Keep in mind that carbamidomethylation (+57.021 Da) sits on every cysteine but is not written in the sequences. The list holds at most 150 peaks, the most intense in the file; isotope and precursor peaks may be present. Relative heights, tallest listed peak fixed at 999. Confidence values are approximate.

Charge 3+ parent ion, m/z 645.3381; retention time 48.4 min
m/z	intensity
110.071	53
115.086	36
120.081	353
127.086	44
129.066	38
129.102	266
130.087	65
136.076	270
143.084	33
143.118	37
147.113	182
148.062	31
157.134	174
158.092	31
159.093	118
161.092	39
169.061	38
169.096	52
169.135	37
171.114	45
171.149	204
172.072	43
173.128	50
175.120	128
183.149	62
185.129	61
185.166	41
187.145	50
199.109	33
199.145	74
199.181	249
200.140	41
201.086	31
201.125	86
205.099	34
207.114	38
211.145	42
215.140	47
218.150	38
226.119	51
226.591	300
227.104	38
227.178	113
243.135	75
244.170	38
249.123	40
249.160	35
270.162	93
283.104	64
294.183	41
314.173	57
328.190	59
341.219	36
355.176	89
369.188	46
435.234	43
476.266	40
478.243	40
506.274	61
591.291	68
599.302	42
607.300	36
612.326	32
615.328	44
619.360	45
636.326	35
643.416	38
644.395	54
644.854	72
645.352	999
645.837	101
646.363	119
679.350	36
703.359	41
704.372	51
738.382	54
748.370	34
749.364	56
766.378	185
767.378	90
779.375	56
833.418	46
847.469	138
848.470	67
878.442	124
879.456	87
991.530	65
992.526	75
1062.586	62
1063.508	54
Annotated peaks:
129.102  y1-H2O
130.087  y1-NH3
147.113  y1
199.181  a2
227.178  b2
341.219  b3
612.326  b6
679.350  y6
748.370  y7-H2O
749.364  y7-NH3
766.378  y7
767.378  y7 iso1
879.456  y8
992.526  y9
Putative peptide: LLNEAASENLISSSQMVK, 90%
Mods: none; Theoretical neutral mass: 1932.9826 Da; Precursor mass error: +5.1 ppm; Cleavages seen: 8 of 17; Measured neutral mass: 1932.992 Da; Stretches of unproven order: E4-A6, S7-N9, S13-V17

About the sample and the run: The sample analysed here came from Arabidopsis thaliana. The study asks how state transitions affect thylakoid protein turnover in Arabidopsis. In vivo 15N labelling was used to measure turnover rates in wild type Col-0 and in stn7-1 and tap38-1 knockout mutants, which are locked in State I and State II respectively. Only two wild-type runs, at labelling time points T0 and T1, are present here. Conditions of this sample: strain: Col-0; genotype: wild type; treatment: 15N metabolic labelling. Protein cleavage by trypsin. Run on Orbitrap Exploris 240, fragmented with HCD.